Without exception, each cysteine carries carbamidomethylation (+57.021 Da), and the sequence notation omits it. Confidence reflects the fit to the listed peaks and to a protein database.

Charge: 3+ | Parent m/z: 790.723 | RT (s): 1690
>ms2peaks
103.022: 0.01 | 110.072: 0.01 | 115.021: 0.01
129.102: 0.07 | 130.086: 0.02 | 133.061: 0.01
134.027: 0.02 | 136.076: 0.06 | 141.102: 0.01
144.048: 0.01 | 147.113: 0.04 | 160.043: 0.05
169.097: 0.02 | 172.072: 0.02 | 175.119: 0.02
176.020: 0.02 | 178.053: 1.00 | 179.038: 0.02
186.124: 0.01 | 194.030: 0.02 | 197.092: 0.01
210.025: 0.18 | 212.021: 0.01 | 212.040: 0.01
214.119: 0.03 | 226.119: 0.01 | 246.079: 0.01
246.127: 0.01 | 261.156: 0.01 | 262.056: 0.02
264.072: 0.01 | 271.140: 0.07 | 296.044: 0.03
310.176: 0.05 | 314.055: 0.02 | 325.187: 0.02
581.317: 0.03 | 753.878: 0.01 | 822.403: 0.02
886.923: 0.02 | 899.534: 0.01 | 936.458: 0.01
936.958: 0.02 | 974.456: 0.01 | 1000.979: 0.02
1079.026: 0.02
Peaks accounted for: 147.113 -> y1 +K, 310.176 -> y2 +Y, 581.317 -> y9++, 753.878 -> y12++ +SEE, 822.403 -> y13++ +H, 886.923 -> y14++ +E, 936.458 -> y15++ +V, 1000.979 -> y16++ +E, 1079.026 -> y18++ +GV, 214.119 -> b2 +VN, 271.140 -> b3 +G, 974.456 -> b17++, 129.102 -> y1-H2O, 130.086 -> y1-NH3, 197.092 -> b2-NH3, 186.124 -> a2, 110.072 -> Imm-H, 136.076 -> Imm-Y, 936.958 -> y15++ isotope
Peptide: VNGVEVEHSEEPREEVQIYK (0.99)
Mods: none
Bonds covered: 11 of 19
Precursor neutral mass: 2369.147 Da
Stretches of unproven order: V1-N2, S9-E11, P12-Q17

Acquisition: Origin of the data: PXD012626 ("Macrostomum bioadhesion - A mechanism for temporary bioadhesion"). Taxonomy: Macrostomum lignano. Recorded for this sample: strain: DV1; material: adhesive footprints. Protein digestion was performed with trypsin. Which instrument and fragmentation? Q Exactive and HCD.